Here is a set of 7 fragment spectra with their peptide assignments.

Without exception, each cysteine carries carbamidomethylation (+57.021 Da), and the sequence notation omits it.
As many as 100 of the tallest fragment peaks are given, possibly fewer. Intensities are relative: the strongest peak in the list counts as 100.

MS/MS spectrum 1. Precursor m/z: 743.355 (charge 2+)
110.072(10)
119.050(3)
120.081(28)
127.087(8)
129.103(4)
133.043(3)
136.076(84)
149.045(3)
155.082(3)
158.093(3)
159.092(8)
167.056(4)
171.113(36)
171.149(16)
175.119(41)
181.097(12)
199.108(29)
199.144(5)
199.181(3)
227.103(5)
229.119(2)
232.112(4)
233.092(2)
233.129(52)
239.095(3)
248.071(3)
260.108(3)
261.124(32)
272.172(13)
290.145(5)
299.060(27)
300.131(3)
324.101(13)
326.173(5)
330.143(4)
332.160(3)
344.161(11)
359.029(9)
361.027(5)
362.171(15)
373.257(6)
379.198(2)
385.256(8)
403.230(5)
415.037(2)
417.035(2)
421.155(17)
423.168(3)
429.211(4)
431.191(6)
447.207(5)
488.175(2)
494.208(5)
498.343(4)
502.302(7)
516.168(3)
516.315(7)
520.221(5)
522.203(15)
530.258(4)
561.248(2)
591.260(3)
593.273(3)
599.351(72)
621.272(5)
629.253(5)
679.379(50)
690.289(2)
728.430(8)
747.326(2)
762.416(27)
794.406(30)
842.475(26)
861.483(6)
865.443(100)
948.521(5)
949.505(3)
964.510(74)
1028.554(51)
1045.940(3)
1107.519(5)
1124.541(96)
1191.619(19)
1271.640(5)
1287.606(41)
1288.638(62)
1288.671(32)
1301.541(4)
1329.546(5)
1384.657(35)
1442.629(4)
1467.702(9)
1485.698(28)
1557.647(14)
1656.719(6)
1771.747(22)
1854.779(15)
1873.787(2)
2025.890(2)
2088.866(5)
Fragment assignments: 175.12: y1 +R | 290.15: y2 +D | 403.23: y3 +L | 516.32: y4 +L | 679.38: y5 +Y | 794.41: y6 +D | 865.44: y7 +A | 964.51: y8 +V | 1124.54: y9 +C | 1287.61: y10 +Y | 1384.66: y11 +P | 199.11: b2 +TP | 362.17: b3 +Y | 522.20: b4 +C | 621.27: b5 +V | 158.09: y1-NH3 | 1107.52: y9-NH3 | 181.10: b2-H2O | 344.16: b3-H2O | 171.11: a2 | 494.21: a4 | 593.27: a5 | 1485.70: p | 229.12: int LD | 232.11: int CV-CO | 233.13: int PY-CO | 260.11: int CV | 261.12: int PY | 324.10: int YC | 421.16: int PYC | 423.17: int YCV | 520.22: int PYCV | 591.26: int PYCVA | 133.04: imm. C(cam) | 136.08: imm. Y
Top candidate: TPYCVADYLLDR [confident, 99%]

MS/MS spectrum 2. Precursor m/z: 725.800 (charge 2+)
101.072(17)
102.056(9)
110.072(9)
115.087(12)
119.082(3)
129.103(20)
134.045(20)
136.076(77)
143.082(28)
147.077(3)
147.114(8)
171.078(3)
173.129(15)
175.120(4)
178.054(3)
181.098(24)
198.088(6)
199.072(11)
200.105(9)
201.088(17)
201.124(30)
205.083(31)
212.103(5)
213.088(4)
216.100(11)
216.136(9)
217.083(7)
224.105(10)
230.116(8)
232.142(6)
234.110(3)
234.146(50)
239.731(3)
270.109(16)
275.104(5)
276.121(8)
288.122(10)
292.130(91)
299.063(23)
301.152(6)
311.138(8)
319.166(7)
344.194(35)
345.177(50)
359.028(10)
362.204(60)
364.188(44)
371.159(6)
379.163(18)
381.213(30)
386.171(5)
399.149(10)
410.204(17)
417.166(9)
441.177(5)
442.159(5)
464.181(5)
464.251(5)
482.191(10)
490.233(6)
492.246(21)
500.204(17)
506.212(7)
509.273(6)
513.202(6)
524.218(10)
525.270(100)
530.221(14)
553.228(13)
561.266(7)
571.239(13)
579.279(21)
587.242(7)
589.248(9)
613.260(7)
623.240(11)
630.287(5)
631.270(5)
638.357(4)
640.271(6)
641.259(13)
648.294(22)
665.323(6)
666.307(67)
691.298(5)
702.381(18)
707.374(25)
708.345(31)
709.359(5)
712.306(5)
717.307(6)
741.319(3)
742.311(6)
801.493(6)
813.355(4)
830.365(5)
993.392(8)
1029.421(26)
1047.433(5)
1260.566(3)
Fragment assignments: 134.05: y1 +D | 205.08: y2 +A | 276.12: y3 +A | 217.08: b2 +ES | 288.12: b3 +A | 417.17: b4 +E | 589.25: b6 +TA | 717.31: b7 +Q | 1047.43: b10 +DNT | 386.17: y4-H2O | 199.07: b2-H2O | 270.11: b3-H2O | 399.15: b4-H2O | 500.20: b5-H2O | 571.24: b6-H2O | 1029.42: b10-H2O | 102.06: a1 | 101.07: imm. Q
Top candidate: ESAETAQDNTQAAD [probable, 90%]

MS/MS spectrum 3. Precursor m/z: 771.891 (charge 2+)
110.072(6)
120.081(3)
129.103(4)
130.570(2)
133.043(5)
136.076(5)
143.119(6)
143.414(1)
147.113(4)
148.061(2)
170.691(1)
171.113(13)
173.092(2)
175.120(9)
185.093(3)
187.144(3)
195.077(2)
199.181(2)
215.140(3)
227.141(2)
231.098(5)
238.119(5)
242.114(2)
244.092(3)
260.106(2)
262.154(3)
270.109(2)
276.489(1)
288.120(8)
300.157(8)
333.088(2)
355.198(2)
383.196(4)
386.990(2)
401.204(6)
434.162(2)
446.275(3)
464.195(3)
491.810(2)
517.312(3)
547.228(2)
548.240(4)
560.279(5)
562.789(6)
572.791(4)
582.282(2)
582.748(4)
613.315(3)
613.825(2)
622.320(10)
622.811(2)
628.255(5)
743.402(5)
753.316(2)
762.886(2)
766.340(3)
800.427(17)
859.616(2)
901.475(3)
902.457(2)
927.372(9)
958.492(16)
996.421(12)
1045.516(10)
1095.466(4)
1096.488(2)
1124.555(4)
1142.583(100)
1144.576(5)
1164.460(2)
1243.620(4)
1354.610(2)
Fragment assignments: 175.12: y1 +R | 262.15: y2 +S | 446.28: y4 +AL | 517.31: y5 +A | 743.40: y7 +PE | 800.43: y8 +G | 901.48: y9 +T | 958.49: y10 +G | 1142.58: y12 +PS | 1243.62: y13 +T | 622.32: y13²⁺ | 171.11: b2 +IG | 300.16: b3 +E | 401.20: b4 +T | 562.79: y12-H2O²⁺ | 613.32: y13-H2O²⁺ | 383.20: b4-H2O | 143.12: a2 | 762.89: p-H2O²⁺ | 185.09: int PS | 231.10: int ET | 242.11: int PSG | 270.11: int GET-H2O | 288.12: int GET
Top candidate: IGETPSGTGPEAALSR [confident, 99%]

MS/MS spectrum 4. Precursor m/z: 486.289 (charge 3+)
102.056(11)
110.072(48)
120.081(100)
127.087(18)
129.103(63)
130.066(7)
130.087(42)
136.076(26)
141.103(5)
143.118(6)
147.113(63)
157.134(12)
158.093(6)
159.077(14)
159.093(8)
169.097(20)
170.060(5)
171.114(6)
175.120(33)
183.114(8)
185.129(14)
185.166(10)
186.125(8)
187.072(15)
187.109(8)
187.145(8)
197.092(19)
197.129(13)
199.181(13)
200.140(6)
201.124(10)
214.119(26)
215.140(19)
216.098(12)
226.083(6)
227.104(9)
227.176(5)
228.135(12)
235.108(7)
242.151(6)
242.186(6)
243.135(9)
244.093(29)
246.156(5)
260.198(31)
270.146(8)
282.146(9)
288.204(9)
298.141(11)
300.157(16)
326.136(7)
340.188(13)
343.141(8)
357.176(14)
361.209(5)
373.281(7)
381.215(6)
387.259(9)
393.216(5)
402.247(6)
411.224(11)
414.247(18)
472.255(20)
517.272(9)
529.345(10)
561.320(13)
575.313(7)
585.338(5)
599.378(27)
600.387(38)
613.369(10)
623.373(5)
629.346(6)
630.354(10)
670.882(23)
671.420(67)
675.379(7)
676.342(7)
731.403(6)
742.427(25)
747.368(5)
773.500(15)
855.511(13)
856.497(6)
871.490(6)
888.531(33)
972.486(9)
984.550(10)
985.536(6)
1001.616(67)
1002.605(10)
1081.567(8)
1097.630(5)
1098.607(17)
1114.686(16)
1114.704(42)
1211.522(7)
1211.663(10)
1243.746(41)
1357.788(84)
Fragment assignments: 147.11: y1 +K | 260.20: y2 +L | 373.28: y3 +L | 187.15: y3²⁺ | 773.50: y6 +RPF | 387.26: y6²⁺ | 888.53: y7 +D | 1001.62: y8 +I | 1114.70: y9 +L | 1243.75: y10 +E | 1357.79: y11 +N | 214.12: b2 +VN | 129.10: y1-H2O | 130.09: y1-NH3 | 242.19: y2-H2O | 613.37: y10-H2O²⁺ | 670.88: y11-NH3²⁺ | 197.09: b2-NH3 | 326.14: b3-NH3 | 186.13: a2 | 199.18: int LI-CO | 215.14: int EL-CO | 216.10: int NE-CO | 226.08: int NE-H2O | 227.18: int LI | 243.14: int EL | 244.09: int NE | 357.18: int NEL | 102.06: imm. E | 120.08: imm. F
Top candidate: VNELIDRPFLLK [confident, 99%]

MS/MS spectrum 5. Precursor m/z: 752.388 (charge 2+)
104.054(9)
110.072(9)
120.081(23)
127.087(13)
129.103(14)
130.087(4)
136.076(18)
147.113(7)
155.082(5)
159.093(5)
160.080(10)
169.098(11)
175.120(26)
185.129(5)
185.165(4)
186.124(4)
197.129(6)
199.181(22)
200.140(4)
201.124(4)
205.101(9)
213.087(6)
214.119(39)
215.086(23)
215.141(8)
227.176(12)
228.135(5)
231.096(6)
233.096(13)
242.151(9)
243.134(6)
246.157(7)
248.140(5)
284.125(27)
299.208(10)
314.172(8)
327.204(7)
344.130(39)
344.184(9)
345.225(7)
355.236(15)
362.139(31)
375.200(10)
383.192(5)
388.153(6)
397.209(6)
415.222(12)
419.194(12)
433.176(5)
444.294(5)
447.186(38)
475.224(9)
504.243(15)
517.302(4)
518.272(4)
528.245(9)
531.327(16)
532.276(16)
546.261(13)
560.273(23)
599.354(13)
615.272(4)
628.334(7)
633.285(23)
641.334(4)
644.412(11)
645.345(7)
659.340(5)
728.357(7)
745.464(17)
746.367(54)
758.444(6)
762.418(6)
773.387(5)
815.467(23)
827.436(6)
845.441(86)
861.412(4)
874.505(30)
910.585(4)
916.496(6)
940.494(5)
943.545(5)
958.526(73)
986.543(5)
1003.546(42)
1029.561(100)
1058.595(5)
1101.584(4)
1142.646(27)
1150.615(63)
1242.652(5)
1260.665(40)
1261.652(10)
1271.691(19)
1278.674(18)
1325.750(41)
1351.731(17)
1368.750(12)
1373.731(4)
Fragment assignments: 175.12: y1 +R | 375.20: y3 +AE | 504.24: y4 +E | 633.29: y5 +E | 746.37: y6 +L | 845.44: y7 +V | 958.53: y8 +I | 1029.56: y9 +A | 1142.65: y10 +I | 1271.69: y11 +E | 233.10: b2 +MT | 362.14: b3 +E | 475.22: b4 +I | 546.26: b5 +A | 659.34: b6 +I | 615.27: y5-H2O | 728.36: y6-H2O | 827.44: y7-H2O | 215.09: b2-H2O | 344.13: b3-H2O | 528.25: b5-H2O | 641.33: b6-H2O | 205.10: a2 | 185.13: int IA | 213.09: int TE-H2O | 215.14: int EI-CO | 231.10: int TE | 243.13: int EI | 314.17: int EIA | 344.18: int TEI | 415.22: int TEIA | 104.05: imm. M
Top candidate: MTEIAIVLEEAER [confident, 99%]

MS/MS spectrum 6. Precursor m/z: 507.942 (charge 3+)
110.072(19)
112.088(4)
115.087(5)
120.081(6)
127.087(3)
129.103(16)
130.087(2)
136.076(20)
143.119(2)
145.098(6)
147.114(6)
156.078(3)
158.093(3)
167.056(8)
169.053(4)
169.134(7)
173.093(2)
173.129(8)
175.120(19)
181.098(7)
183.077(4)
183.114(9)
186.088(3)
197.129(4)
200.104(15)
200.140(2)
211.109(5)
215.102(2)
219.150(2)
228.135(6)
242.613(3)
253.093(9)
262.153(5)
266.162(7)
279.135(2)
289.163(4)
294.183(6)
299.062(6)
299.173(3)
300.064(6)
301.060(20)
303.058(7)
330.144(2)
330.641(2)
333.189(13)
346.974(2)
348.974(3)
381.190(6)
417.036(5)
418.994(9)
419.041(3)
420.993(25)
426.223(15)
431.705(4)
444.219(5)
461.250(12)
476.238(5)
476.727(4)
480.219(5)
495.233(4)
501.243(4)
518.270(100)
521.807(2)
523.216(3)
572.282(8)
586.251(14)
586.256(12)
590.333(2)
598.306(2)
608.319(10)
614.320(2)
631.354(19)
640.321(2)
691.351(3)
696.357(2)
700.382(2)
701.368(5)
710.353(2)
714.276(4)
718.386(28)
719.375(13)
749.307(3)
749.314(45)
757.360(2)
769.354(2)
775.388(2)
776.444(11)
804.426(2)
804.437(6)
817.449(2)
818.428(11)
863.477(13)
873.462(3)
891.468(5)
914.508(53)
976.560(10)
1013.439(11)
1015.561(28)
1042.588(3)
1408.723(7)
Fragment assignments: 175.12: y1 +R | 262.15: y2 +S | 333.19: y3 +A | 461.25: y4 +Q | 518.27: y5 +G | 631.35: y6 +I | 718.39: y7 +S | 817.45: y8 +V | 914.51: y9 +P | 1042.59: y10 +K | 521.81: y10²⁺ | 590.33: y11²⁺ +H | 1408.72: y13 +ND | 228.14: b2 +LN | 480.22: b4 +DH | 608.32: b5 +K | 804.44: b7 +PV | 891.47: b8 +S | 158.09: y1-NH3 | 444.22: y4-NH3 | 501.24: y5-NH3 | 614.32: y6-NH3 | 700.38: y7-H2O | 701.37: y7-NH3 | 696.36: y13-NH3²⁺ | 211.11: b2-NH3 | 873.46: b8-H2O | 200.14: a2 | 776.44: a7 | 863.48: a8 | 169.13: int PV-CO | 186.09: int GQ | 197.13: int PV | 200.10: int QA | 253.09: int DH | 266.16: int HK | 299.17: int IGQ | 381.19: int DHK | 495.23: int NDHK | 110.07: imm. H | 112.09: imm. R-NH3
Top candidate: LNDHKPVSIGQASR [confident, 99%]

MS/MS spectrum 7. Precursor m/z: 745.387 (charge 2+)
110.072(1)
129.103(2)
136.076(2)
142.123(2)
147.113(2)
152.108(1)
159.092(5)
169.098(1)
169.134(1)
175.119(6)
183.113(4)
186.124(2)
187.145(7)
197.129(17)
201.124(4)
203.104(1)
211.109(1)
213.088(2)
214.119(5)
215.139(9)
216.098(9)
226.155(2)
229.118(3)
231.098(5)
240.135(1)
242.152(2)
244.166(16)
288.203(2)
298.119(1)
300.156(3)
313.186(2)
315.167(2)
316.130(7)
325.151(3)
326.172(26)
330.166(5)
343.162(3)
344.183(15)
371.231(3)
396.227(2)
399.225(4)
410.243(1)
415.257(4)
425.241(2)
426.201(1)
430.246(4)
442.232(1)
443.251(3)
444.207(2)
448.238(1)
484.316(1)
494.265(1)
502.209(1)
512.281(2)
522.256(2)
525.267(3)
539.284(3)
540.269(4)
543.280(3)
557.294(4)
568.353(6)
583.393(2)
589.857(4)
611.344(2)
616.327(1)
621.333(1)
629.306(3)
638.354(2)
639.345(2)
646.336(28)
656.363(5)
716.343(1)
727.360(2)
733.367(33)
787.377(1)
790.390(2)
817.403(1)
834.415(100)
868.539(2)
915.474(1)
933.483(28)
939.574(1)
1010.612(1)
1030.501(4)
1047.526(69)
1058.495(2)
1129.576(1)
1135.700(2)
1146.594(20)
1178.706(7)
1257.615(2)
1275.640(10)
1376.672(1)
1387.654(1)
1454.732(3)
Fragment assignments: 175.12: y1 +R | 288.20: y2 +I | 448.24: y3 +C | 646.34: y5 +PT | 733.37: y6 +S | 834.42: y7 +T | 933.48: y8 +V | 1047.53: y9 +N | 1146.59: y10 +V | 1275.64: y11 +E | 215.14: b2 +LT | 344.18: b3 +E | 443.25: b4 +V | 557.29: b5 +N | 656.36: b6 +V | 629.31: y5-NH3 | 716.34: y6-NH3 | 915.47: y8-H2O | 1030.50: y9-NH3 | 1129.58: y10-NH3 | 197.13: b2-H2O | 326.17: b3-H2O | 425.24: b4-H2O | 539.28: b5-H2O | 540.27: b5-NH3 | 638.35: b6-H2O | 187.15: a2 | 415.26: a4 | 183.11: int VT-H2O | 186.12: int VN-CO | 201.12: int VT | 203.10: int TE-CO | 211.11: int EV-H2O | 213.09: int TE-H2O | 214.12: int VN | 229.12: int EV | 231.10: int TE | 313.19: int VNV | 315.17: int NVT | 325.15: int EVN-H2O | 330.17: int TEV | 343.16: int EVN | 442.23: int EVNV | 444.21: int TEVN
Top candidate: LTEVNVTSPTCIR [confident, 99%]

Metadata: This one is from Enterobacter cloacae. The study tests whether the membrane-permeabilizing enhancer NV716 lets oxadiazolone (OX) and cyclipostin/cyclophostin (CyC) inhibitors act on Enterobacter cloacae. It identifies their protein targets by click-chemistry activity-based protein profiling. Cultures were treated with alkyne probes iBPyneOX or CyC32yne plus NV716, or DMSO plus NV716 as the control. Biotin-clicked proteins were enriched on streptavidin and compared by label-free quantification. Peptides were generated by digestion with trypsin. MS used: Q Exactive Plus. Processing: isotope clusters collapsed and converted to charge 1; other peaks left as measured.